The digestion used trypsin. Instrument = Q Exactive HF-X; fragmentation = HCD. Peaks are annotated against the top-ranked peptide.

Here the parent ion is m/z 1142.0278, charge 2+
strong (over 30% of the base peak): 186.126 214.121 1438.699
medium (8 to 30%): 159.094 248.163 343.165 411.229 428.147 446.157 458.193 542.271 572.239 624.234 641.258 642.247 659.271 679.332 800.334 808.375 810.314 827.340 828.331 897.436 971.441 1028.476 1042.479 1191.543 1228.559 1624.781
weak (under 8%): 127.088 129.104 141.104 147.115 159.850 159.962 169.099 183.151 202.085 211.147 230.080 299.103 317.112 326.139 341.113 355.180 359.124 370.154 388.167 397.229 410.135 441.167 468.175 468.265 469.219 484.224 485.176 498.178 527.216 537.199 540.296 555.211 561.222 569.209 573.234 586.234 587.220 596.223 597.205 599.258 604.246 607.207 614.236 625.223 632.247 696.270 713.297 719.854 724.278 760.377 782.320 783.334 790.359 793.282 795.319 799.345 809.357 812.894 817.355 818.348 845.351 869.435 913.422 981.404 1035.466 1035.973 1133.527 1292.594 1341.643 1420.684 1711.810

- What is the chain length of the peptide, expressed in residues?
  A total of 18 residues.

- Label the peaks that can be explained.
  147.115 y1; 248.163 y2; 411.229 y3; 542.271 y4; 679.332 y5; 808.375 y6; 971.441 y7; 1042.479 y8; 1228.559 y9; 1341.643 y10; 1438.699 y11; 719.854 y11 2+; 1624.781 y12; 812.894 y12 2+; 1711.810 y13; 1035.466 y16 2+; 214.121 b2; 343.165 b3; 458.193 b4; 572.239 b5; 659.271 b6; 845.351 b7; 129.104 y1-H2O; 790.359 y6-H2O; 1420.684 y11-H2O; 326.139 b3-NH3; 441.167 b4-NH3; 555.211 b5-NH3; 641.258 b6-H2O; 642.247 b6-NH3; 827.340 b7-H2O; 828.331 b7-NH3; 186.126 a2; 817.355 a7; 183.151 int. PI-CO; 202.085 int. NS; 211.147 int. PI; 230.080 int. DN; 299.103 int. DNS-H2O; 317.112 int. DNS; 341.113 int. EDN-H2O; 359.124 int. EDN; 370.154 int. NSW-H2O; 388.167 int. NSW; 397.229 int. WPI; 446.157 int. EDNS; 468.265 int. PIWA; 561.222 int. YEHM; 760.377 int. PIWAYE; 159.094 immonium W; 1035.973 y16 2+ iso1

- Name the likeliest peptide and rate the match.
    NVEDNSWPIWAYEHMYTK (almost certain, 99%)

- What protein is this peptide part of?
  Phosphate-binding protein (KII88_03235, A0AB35FY56, Leuconostoc gelidum), residues 236 to 253 (shared; other genes: 1).